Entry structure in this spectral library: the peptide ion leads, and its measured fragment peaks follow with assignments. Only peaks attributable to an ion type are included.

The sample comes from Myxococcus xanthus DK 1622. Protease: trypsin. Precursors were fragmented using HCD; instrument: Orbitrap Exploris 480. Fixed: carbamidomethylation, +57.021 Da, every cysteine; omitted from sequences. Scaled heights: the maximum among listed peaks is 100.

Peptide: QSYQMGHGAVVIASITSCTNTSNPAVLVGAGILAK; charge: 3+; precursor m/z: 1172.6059
331.236/18 <y3>;
501.343/19 <y5>;
530.246/13 <b10++>;
554.857/7 <y12++>;
555.357/8 <y6-NH3>;
571.261/8 <b11-NH3++>;
579.773/18 <b11++>;
629.397/76 <y7>;
636.322/16 <b12++>;
671.835/13 <b13++>;
706.347/19 <b14-H2O++>;
706.844/19 <b14-NH3++>;
715.337/10 <b14++>;
728.467/25 <y8>;
762.889/11 <b15-H2O++>;
822.412/9 <b16++>;
832.345/9 <b7>;
841.552/64 <y9>;
857.432/7 <b17-NH3++>;
940.622/21 <y10>;
1042.451/7 <b10-NH3>;
1059.478/22 <b10>;
1095.016/8 <b21-H2O++>;
1095.500/10 <b21-NH3++>;
1104.030/7 <b21++>;
1108.709/100 <y12>;
1141.521/12 <b11-NH3>;
1158.543/23 <b11>;
1196.026/8 <b23-NH3++>;
1222.753/23 <y13>;
1254.588/18 <b12-NH3>;
1271.620/25 <b12>;
1309.783/35 <y14>;
1329.617/9 <b26-NH3++>;
1342.672/18 <b13>;
1394.654/9 <b27++>;
1410.818/18 <y15>;
1429.696/10 <b14>;
1507.837/9 <y16-NH3>;
1542.776/10 <b15>;
1625.920/14 <y17>;
1643.818/8 <b16>;
1785.951/11 <y18>
Estimated confidence: 99%

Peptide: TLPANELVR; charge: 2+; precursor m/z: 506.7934
274.188/4 <y2>;
283.141/4 <PAN internal>;
387.274/3 <y3>;
390.720/2 <y7-H2O++>;
391.216/6 <y7-NH3++>;
399.728/100 <y7++>;
516.313/4 <y4>;
624.333/2 <PANELV internal>;
630.357/26 <y5>;
701.395/26 <y6>;
798.447/79 <y7>
Estimated confidence: 99%